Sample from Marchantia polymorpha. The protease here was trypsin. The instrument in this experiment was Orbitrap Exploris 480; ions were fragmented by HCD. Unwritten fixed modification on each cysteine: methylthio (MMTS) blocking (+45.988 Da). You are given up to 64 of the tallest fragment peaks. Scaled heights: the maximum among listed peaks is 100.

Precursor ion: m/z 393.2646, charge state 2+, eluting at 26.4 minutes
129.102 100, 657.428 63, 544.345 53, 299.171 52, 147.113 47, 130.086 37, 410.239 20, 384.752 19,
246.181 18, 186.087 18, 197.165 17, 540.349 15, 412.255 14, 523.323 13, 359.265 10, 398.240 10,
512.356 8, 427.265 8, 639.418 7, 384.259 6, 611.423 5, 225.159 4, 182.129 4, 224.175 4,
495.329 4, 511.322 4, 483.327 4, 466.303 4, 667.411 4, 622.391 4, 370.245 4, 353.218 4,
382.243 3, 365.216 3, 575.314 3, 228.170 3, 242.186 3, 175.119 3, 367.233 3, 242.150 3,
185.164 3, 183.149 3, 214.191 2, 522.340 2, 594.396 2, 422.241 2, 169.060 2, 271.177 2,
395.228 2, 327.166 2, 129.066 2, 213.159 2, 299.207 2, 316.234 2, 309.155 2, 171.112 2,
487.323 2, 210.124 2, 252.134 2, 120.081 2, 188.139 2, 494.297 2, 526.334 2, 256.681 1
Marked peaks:
- 129.102: y1-H2O
- 657.428: y6
- 544.345: y5
- 299.171: int LGQ
- 147.113: y1
- 130.086: y1-NH3
- 410.239: b4-NH3
- 384.752: precursor-NH3(2+)
- 246.181: y2
- 186.087: int GQ
- 540.349: b5
- 412.255: int LGQL
- 523.323: b5-NH3
- 359.265: y3
- 398.240: int GQLV
- 512.356: a5
- 427.265: b4
- 639.418: b6
- 384.259: precursor-H2O(2+)
- 611.423: a6
- 225.159: b2-NH3
- 224.175: b2-H2O
- 622.391: b6-NH3
- 228.170: y2-H2O
- 242.186: b2
- 242.150: int QL
- 185.164: int LV-CO
- 214.191: a2
- 522.340: b5-H2O
- 213.159: int LV
- 299.207: b3
- 171.112: int LG
- 487.323: y4
Rank 1: KLGQLVK (0.90)
PTMs: none
Formula: C36H68N10O9
Precursor mass error: -3.1 ppm
Cleavages seen: 6 of 6
Order taken from the database: none